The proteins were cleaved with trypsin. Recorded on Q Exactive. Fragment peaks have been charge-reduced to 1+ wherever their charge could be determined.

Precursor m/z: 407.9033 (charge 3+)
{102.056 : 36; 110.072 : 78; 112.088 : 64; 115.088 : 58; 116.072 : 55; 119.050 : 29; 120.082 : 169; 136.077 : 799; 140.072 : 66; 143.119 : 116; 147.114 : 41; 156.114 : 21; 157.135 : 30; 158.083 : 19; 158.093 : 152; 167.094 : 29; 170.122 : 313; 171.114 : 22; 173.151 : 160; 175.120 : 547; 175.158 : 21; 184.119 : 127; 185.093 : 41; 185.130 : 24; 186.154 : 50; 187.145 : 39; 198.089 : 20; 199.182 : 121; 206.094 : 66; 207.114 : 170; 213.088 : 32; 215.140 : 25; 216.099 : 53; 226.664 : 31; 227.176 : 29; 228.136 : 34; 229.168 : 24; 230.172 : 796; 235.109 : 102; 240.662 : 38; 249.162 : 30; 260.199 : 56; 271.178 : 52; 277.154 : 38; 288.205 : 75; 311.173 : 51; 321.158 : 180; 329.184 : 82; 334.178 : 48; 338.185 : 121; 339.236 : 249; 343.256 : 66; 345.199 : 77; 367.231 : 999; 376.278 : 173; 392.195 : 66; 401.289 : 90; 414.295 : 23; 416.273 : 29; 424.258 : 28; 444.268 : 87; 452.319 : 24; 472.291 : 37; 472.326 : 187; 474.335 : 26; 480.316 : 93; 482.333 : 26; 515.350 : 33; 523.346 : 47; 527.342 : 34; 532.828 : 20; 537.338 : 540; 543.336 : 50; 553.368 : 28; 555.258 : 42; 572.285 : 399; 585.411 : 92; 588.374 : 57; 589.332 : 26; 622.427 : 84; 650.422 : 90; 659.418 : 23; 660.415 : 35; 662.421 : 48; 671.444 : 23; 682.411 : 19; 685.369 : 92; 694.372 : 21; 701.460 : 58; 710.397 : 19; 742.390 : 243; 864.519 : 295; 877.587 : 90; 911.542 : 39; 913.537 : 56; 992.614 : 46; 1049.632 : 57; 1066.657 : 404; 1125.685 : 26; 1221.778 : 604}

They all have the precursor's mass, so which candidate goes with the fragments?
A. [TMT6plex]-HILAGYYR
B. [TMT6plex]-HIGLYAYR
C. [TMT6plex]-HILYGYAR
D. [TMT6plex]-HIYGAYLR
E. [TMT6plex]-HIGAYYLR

Answer: B

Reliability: almost certain
Peak identities: 175.120 y1; 338.185 y2; 572.285 y4; 685.369 y5; 742.390 y6; 367.231 b1; 184.119 b1++; 480.316 b2; 240.662 b2++; 537.338 b3; 650.422 b4; 158.093 y1-NH3; 321.158 y2-NH3; 392.195 y3-NH3; 555.258 y4-NH3; 339.236 a1; 452.319 a2; 622.427 a4; 143.119 IG-CO internal; 171.114 IG internal; 207.114 YA-CO internal; 235.109 YA internal; 249.162 LY-CO internal; 277.154 LY internal; 334.178 GLY internal; 110.072 immonium H; 112.088 immonium R-NH3; 136.077 immonium Y; 230.172 intact tag